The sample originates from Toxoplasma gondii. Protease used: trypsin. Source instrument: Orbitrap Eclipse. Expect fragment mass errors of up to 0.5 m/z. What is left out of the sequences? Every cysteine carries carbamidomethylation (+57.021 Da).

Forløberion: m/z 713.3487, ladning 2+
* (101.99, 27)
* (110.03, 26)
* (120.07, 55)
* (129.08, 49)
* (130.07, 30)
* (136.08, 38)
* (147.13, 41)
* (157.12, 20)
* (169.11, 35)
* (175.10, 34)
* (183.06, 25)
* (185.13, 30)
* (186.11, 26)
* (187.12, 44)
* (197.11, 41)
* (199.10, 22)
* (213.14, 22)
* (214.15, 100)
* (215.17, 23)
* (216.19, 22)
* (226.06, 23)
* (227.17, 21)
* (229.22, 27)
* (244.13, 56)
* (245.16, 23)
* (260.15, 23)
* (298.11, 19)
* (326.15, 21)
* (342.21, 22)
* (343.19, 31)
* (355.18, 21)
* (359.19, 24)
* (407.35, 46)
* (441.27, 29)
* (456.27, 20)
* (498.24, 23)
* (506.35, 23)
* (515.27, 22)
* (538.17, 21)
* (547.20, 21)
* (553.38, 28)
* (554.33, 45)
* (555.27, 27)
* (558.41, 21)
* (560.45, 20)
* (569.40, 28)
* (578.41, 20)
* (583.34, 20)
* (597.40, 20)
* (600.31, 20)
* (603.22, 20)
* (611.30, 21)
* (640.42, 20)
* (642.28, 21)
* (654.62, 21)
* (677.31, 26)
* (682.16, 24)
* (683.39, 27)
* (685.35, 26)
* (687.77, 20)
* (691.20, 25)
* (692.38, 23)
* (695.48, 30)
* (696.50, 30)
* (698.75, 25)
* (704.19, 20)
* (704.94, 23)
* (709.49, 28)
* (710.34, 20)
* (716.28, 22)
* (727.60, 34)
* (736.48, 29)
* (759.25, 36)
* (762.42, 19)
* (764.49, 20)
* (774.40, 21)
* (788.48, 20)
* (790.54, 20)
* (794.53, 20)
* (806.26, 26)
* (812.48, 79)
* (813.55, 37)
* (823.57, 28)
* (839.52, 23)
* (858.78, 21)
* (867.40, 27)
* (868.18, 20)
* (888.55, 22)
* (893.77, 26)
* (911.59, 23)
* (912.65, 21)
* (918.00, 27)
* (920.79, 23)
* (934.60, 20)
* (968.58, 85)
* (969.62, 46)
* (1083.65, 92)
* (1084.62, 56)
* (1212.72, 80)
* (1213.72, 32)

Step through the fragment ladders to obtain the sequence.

At charge 2+, a precursor m/z of 713.3487 gives a neutral mass of 1424.683 Da.

The y series is read from the C-terminus and starts from water plus a proton (19.018):
y1 147.13: +128.11 = K/Q
y2 260.15: +113.02 = L/I
y3 407.35: +147.20 = F
y4 554.33: +146.98 = F
y5 683.39: +129.06 = E
y6 812.48: +129.09 = E
y7 911.59: +99.11 = V
y8 968.58: +56.99 = G
y9 1083.65: +115.07 = D
y10 1212.72: +129.07 = E
Step from the final y ion to the whole peptide (MH+): 212.97 = a gap (could be G + R, or N + V, in either order)

b series read N-terminus first; origin at a proton (1.007):
b2 214.15: +213.14 = a gap (could be G + R, or N + V, in either order)
b3 343.19: +129.04 = E
b5 515.27: +172.08 = a gap (could be A + T, or D + G, in either order)

Putting the steps together: [213.14]EDGVEEFFL(K/Q). This is not a full sequence. Read L as L or I.

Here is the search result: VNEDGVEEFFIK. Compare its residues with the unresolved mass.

213.14 = VN (calculated 213.111)
Peptide mass: 1424.682 Da (calculated).

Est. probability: 99%
Explained peaks: Imm-F at 120.07 | y1-18 at 129.08 | y1 at 147.13 | b2-17 at 197.11 | b2 at 214.15 | y2 at 260.15 | b3-17 at 326.15 | b3 at 343.19 | y3 at 407.35 | b4-17 at 441.27 | y7(2+) at 456.27 | b5-17 at 498.24 | b5 at 515.27 | y4 at 554.33 | y5 at 683.39 | y6 at 812.48 | y6 isotope at 813.55 | y7 at 911.59 | y8 at 968.58 | y8 isotope at 969.62 | y9 at 1083.65 | y9 isotope at 1084.62 | y10 at 1212.72 | y10 isotope at 1213.72